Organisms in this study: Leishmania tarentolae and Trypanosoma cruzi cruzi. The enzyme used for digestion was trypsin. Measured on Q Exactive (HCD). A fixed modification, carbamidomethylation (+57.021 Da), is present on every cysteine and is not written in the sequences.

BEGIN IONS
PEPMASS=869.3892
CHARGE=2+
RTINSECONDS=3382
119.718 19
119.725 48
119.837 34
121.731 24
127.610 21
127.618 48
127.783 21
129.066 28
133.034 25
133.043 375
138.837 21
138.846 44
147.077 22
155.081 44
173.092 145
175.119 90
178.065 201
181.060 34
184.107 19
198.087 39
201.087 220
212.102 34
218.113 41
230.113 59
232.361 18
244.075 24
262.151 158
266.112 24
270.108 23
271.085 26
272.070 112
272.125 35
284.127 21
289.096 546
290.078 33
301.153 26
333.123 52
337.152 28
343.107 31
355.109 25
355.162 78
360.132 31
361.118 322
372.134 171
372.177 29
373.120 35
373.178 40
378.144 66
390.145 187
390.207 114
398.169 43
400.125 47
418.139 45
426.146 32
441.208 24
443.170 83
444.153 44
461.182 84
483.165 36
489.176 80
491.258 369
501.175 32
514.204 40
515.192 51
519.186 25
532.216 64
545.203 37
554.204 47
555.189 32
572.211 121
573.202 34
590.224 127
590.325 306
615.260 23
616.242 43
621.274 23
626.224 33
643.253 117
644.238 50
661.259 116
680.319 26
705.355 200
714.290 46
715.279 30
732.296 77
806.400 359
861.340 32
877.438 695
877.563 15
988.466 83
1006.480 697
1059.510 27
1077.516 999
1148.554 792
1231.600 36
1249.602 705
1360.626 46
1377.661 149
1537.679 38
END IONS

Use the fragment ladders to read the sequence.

The precursor appears at m/z 869.3892 with charge 2+; its neutral mass is 1736.764 Da.

Stepping through the y ions from the C-terminus, beginning from water plus a proton (19.018):
y1 175.119: +156.101 = R
y2 262.151: +87.032 = S
y3 390.207: +128.056 = Q
y4 491.258: +101.051 = T
y5 590.325: +99.067 = V
y6 705.355: +115.030 = D
y7 806.400: +101.045 = T
y8 877.438: +71.038 = A
y9 1006.480: +129.042 = E
y10 1077.516: +71.036 = A
y11 1148.554: +71.038 = A
y12 1249.602: +101.048 = T
y13 1377.661: +128.059 = Q
y14 1537.679: +160.018 = C(+57.02)
Step from the last y ion to MH+: 200.09 = tentatively A + E, order unknown

b ladder as read from the N-terminus, with a proton (1.007) as the base:
b2 201.087: +200.080 = tentatively A + E, order unknown
b3 361.118: +160.031 = C(+57.02)
b4 489.176: +128.058 = Q
b5 590.224: +101.048 = T
b6 661.259: +71.035 = A
b7 732.296: +71.037 = A
b8 861.340: +129.044 = E

Combined: [200.080 Da]CQTAAEATDVTQSR. These steps give only the mass of each gap.

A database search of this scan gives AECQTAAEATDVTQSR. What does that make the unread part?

AE accounts for the 200.080 gap (calc. 200.080).
The whole peptide comes to 1736.764 Da, against 1736.764 measured.

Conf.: very strong
Explained peaks: y10 (1077.516); y11 (1148.554); y12 (1249.602); y9 (1006.480); y8 (877.438); internal CQ (289.096); Imm-C(cam) (133.043); y4 (491.258); y7 (806.400); b3 (361.118); y5 (590.325); b2 (201.087); y6 (705.355); internal CQT (390.145); internal CQT-18 (372.134); y2 (262.151); y13 (1377.661); a2 (173.092); b5 (590.224); b5-18 (572.211); b6-18 (643.253); b6 (661.259); y3 (390.207); internal EC-18 (272.070); y1 (175.119); a4 (461.182); y9-18 (988.466); b4 (489.176); b7 (732.296); internal QT (230.113); a3 (333.123); b6-17 (644.238); internal ECQ-18 (400.125); b7-18 (714.290); y13-17 (1360.626); internal ECQ (418.139); y14 (1537.679); y12-18 (1231.600); internal AAE (272.125); b5-17 (573.202); internal QT-18 (212.102); internal EC (290.078); b8 (861.340); b3-18 (343.107); y10-18 (1059.510); internal QTA (301.153); internal ECQT (519.186)